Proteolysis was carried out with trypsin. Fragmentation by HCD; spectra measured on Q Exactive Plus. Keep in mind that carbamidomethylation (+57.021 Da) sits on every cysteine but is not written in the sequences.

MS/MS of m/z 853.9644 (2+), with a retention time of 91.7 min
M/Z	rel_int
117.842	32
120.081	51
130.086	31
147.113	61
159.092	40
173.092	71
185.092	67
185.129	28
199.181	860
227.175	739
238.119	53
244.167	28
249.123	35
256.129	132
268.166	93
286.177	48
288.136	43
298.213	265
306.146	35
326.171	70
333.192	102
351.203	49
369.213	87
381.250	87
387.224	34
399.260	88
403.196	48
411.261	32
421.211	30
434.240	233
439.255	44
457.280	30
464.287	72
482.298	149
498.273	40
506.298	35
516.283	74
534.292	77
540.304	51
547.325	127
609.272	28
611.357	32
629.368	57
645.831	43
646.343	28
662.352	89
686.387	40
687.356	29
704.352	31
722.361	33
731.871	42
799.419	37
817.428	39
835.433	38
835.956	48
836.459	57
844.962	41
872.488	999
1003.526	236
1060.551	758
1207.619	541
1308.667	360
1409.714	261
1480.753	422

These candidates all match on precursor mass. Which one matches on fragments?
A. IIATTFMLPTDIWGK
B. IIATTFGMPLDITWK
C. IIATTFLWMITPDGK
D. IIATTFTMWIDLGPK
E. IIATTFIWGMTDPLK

B: IIATTFGMPLDITWK. Matched b and y fragment ions: 9 for A, 16 for B, 9 for C, 10 for D and 10 for E.

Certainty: near certain
Peak identities: 872.488 y7 | 199.181 a2 | 1060.551 y9 | 227.175 b2 | 1207.619 y10 | 1480.753 y13 | 1308.667 y11 | 298.213 b3 | 1409.714 y12 | 1003.526 y8 | 434.240 y3 | 482.298 b5-H2O | 547.325 y4 | 333.192 y2 | 268.166 int. IAT-H2O | 662.352 y5 | 399.260 b4 | 381.250 b4-H2O | 173.092 int. AT | 326.171 int. PLD | 147.113 y1 | 629.368 b6-H2O | 120.081 F immonium | 540.304 int. PLDIT | 286.177 int. IAT | 439.255 int. PLDI | 288.136 int. TW | 645.831 y11-H2O²⁺ | 731.871 y13-H2O²⁺ | 844.962 parent-H2O²⁺ | 159.092 W immonium | 686.387 b7-H2O | 817.428 b8-H2O | 835.433 b8 | 249.123 int. TF | 306.146 int. TFG | 387.224 int. IATT | 130.086 y1-NH3 | 421.211 int. ATTF | 185.129 int. IA